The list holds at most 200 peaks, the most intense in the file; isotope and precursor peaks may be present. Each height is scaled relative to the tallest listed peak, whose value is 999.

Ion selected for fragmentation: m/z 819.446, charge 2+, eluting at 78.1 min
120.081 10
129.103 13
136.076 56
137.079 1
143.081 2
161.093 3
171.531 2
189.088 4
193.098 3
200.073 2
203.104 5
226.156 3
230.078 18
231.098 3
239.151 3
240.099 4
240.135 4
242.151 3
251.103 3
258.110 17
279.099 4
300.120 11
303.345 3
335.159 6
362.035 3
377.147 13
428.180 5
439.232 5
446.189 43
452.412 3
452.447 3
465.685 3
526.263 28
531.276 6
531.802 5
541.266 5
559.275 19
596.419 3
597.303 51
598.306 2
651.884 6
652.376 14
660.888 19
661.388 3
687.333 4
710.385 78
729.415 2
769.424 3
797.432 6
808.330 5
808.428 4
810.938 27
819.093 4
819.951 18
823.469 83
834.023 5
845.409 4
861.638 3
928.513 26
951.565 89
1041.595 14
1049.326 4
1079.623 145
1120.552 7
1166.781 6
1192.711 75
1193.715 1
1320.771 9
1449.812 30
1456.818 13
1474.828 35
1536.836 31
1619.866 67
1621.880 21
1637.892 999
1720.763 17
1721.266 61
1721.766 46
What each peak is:
  136.076 immonium Y
  137.079 immonium Y isotope
  161.093 a2
  189.088 b2
  240.099 internal-EQ-H2O
  242.151 internal-QI
  258.110 internal-EQ
  300.120 b3-H2O
  428.180 b4-H2O
  439.232 y3
  446.189 b4
  526.263 y4
  531.276 a5
  531.802 y9-NH3 2+
  541.266 b5-H2O
  559.275 b5
  597.303 y5
  598.306 y5 isotope
  651.884 y11-H2O 2+
  652.376 y11-NH3 2+
  660.888 y11 2+
  661.388 y11 2+ isotope
  687.333 b6
  710.385 y6
  810.938 prec-NH3 2+
  823.469 y7
  928.513 b8
  951.565 y8
  1041.595 b9
  1079.623 y9
  1192.711 y10
  1193.715 y10 isotope
  1320.771 y11
  1449.812 y12
  1456.818 b13
  1536.836 y13
  1637.892 prec
Matches: {"TSEQIQKLLASTRY": "99%"}
Mods: none | Formula: C71H120N20O24 | Calculated mass: 1636.8784 Da | Explained intensity: 82% | Backbone bonds with an ion: 12 of 13 | Source protein: Collagen alpha-3(VI) chain (COL6A3, P12111) | Species: Homo sapiens | Measured neutral mass: 1636.877 Da

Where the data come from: Organism of origin: Homo sapiens. Proteogenomic study of the MHC class I immunopeptidome of primary non-small cell lung cancer tumors, using sample-specific RNA-seq databases to identify MHC I-associated peptides and classify them as mutated or unmutated tumor antigens. All runs are tumor samples from individual patients, some injected twice, with no treatment or control groups. Recorded for this sample: material: lung tumor tissue; clinical group: non-small cell lung carcinoma; extract: MHC class I immunoprecipitation (W6/32), eluted peptides. Protease digestion: not performed. Instrument: orbitrap.